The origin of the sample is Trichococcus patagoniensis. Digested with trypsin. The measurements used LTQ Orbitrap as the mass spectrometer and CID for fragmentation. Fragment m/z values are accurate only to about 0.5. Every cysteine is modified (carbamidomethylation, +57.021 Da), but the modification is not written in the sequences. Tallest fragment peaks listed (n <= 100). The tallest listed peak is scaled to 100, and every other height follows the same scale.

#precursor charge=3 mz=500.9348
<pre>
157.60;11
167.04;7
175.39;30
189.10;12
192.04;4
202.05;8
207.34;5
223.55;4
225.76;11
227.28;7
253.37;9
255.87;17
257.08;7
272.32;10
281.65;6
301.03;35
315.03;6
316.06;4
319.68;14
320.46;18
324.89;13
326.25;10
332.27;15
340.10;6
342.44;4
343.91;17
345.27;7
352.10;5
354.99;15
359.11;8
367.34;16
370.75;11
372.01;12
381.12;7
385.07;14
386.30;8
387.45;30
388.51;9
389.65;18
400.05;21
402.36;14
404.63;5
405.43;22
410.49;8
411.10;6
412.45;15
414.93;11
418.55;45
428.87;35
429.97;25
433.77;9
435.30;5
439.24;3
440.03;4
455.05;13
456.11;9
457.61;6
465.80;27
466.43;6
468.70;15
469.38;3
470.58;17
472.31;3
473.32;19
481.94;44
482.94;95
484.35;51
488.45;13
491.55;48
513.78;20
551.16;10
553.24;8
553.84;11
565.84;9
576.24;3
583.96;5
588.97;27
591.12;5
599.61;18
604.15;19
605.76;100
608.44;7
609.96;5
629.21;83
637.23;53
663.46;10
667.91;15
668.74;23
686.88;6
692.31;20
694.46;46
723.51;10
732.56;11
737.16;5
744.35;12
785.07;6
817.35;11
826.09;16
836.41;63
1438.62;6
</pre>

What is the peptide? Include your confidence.
INKYGFIETPYR 0.95

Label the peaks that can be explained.
435.30: y3; 389.65: y6 2+; 491.55: y8 2+; 637.23: y10 2+; 694.46: y11 2+; 576.24: b5; 723.51: b6; 836.41: b7; 418.55: b7 2+; 482.94: y8-H2O 2+ or b8 2+

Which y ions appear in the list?
y3, y6, y8, y10 and y11.